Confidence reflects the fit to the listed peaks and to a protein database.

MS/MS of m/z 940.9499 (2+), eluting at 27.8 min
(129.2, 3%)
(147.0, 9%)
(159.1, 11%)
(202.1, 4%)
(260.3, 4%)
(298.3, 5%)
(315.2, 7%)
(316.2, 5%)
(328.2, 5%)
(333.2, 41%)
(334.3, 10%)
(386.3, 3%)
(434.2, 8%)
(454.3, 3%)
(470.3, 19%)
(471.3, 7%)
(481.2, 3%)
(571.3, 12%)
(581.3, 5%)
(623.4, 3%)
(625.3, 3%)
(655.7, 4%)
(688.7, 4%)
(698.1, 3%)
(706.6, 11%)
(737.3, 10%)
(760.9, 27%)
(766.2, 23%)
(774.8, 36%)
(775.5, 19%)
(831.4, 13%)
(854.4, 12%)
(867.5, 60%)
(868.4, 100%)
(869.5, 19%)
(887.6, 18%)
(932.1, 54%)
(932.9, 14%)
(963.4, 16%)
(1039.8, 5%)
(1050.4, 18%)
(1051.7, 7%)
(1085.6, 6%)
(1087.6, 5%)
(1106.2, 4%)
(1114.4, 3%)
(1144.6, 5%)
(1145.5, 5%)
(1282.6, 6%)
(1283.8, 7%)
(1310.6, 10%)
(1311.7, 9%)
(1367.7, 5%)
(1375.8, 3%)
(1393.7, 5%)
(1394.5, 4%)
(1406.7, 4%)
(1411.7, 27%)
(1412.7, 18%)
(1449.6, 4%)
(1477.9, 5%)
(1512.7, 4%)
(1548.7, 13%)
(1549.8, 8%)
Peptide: RTGFSTSPESPYTHWK
Posterior probability: 99%
Not ruled out: n/a
Molecular formula: C85H121N23O26
Theoretical neutral mass: 1879.8853 Da
Matched intensity: 48%
Backbone bonds with an ion: 7 of 15
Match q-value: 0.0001
Protein match: Protein arginine N-methyltransferase 1 (PRMT1, Q99873)
Species: Homo sapiens
Measured neutral mass: 1879.885 Da
Order taken from the database: R1-S7, P8-E9, P11-Y12
Labelled peaks: y1 (147.0), imm. W (159.1), b3-NH3 (298.3), y2 (333.2), a4 (434.2), y3 (470.3), y3 iso1 (471.3), y4 (571.3), b13++ (706.6), b7 (737.3), b14++ or y13-H2O++ (774.8), y6 (831.4), y15-H2O++ or y15-NH3++ (854.4), p-H2O++ (932.1), b9 (963.4), b10 (1050.4), y9 (1144.6), a12 (1282.6), b12 (1310.6), b12 iso1 (1311.7), b13-H2O (1393.7), b13-H2O iso1 (1394.5), b13 (1411.7), b13 iso1 (1412.7), b14 (1548.7), b14 iso1 (1549.8)

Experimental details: Species sampled: Homo sapiens. Experimental condition: strain: HEK; material: cell lysate; extract: GFP-Trap immunoprecipitation, on-bead trypsin/LysC digest; time: 2 days after transfection. Protein digestion was performed with trypsin. Data were collected with HCD fragmentation on Orbitrap Fusion. MS2 resolution: low (0.5 m/z tolerance).